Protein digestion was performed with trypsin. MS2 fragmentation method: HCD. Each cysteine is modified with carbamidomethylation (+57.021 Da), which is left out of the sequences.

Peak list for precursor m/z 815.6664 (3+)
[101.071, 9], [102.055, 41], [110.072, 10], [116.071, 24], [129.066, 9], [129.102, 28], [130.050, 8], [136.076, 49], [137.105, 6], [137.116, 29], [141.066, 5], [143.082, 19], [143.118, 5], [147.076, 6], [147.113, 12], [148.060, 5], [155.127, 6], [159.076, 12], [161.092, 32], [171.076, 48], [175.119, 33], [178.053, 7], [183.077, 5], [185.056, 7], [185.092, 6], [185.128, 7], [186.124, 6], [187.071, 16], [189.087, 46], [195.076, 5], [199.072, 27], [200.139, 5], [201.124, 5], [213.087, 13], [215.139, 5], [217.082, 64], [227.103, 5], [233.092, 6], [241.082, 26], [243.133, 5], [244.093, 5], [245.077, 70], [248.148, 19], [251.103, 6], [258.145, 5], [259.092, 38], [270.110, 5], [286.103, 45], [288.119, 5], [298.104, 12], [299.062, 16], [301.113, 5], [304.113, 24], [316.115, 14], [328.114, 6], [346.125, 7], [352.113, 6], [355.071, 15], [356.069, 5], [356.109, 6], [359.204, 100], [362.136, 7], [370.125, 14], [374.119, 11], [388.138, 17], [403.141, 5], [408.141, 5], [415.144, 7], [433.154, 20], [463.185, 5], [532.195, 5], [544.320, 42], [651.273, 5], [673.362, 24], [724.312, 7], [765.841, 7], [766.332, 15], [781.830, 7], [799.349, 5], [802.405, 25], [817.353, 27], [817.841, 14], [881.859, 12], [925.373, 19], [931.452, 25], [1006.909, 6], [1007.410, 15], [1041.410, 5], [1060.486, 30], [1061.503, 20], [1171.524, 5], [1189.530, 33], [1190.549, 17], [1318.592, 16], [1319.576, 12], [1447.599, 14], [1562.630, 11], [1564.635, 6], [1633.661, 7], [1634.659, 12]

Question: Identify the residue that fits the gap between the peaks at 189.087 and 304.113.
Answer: Spacing 115.026 -> aspartate (D), residue mass 115.027.

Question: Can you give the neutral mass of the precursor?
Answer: Applying (m/z − 1.00728) × 3 yields 2443.977 Da.

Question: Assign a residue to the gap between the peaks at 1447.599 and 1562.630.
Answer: Subtraction gives 115.031, which matches the residue mass of aspartate (D) (115.027).

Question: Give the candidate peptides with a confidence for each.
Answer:
* STDEYSEADEEEEEEEGKPSR | firm

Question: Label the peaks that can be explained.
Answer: 102.055 Imm-E | 136.076 Imm-Y | 159.076 internal AD-CO | 161.092 a2 | 171.076 b2-H2O | 175.119 y1 | 185.092 internal PS | 186.124 internal GK | 187.071 internal AD | 189.087 b2 | 199.072 internal TD-H2O | 217.082 internal TD | 233.092 internal YS-H2O | 241.082 internal EE-H2O | 245.077 internal DE | 251.103 internal YS | 259.092 internal EE | 270.110 internal SEA-H2O | 286.103 b3-H2O | 288.119 internal SEA | 298.104 internal EAD-H2O | 304.113 b3 | 316.115 internal EAD | 328.114 internal TDE-H2O | 346.125 internal TDE | 356.109 internal DEE-H2O | 359.204 y3 | 374.119 internal DEE | 408.141 internal DEY | 415.144 b4-H2O | 433.154 b4 | 544.320 y5 | 651.273 y11-NH3²⁺ | 673.362 y6 | 724.312 y12²⁺ | 781.830 y13²⁺ | 802.405 y7 | 817.353 y14²⁺ | 881.859 y15²⁺ | 925.373 y16²⁺ | 931.452 y8 | 1006.909 y17²⁺ | 1060.486 y9 | 1171.524 y10-H2O | 1189.530 y10 | 1318.592 y11 | 1447.599 y12 | 1562.630 y13 | 1633.661 y14 | 1634.659 y14 13C

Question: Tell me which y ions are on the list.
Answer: y1, y3, y5, y6, y7, y8, y9, y10, y11, y12, y13, y14, y15, y16 and y17.